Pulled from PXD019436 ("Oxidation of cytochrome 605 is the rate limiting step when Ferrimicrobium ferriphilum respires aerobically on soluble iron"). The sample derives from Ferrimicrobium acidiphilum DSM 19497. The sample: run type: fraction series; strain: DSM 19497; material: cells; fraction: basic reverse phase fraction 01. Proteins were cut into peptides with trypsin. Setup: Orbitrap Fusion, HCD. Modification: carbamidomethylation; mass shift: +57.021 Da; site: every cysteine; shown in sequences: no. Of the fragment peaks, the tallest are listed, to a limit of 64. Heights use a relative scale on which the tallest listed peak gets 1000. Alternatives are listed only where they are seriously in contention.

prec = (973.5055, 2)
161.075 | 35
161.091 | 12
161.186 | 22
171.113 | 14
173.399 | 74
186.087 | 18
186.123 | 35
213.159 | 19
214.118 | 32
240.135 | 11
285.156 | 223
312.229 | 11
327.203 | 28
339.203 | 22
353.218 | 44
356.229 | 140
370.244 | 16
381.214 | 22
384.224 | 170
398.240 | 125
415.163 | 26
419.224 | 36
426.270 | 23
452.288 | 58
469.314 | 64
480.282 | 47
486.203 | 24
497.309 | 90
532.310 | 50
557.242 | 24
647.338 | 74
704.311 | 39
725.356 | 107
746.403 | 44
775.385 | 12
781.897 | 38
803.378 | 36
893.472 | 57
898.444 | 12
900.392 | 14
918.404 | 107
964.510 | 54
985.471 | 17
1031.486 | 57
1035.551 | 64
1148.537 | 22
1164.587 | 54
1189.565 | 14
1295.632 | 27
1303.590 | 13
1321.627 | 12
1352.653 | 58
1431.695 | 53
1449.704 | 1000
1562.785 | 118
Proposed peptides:
  VANVLPGMEAAFVDIGTNK - almost certain, 99%
Mods: none | Elemental formula: C86H140N22O27S | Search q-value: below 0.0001 | Protein match: Ribonuclease G (rng, A0A0D8FY37) | Residues whose order the peaks leave open: V1-A2, G16-K19
Annotation: 419.224 y4; 532.310 y5; 647.338 y6; 746.403 y7; 893.472 y8; 964.510 y9; 1035.551 y10; 1164.587 y11; 1295.632 y12; 1352.653 y13; 1449.704 y14; 725.356 y14++; 1562.785 y15; 781.897 y15++; 171.113 b2; 285.156 b3; 384.224 b4; 497.309 b5; 1431.695 y14-H2O; 480.282 b5-NH3; 356.229 a4; 469.314 a5; 186.087 int(AN); 186.123 int(NV-CO); 213.159 int(VL); 214.118 int(NV); 327.203 int(NVL); 398.240 int(ANVL); 415.163 int(PGME); 486.203 int(PGMEA); 557.242 int(PGMEAA)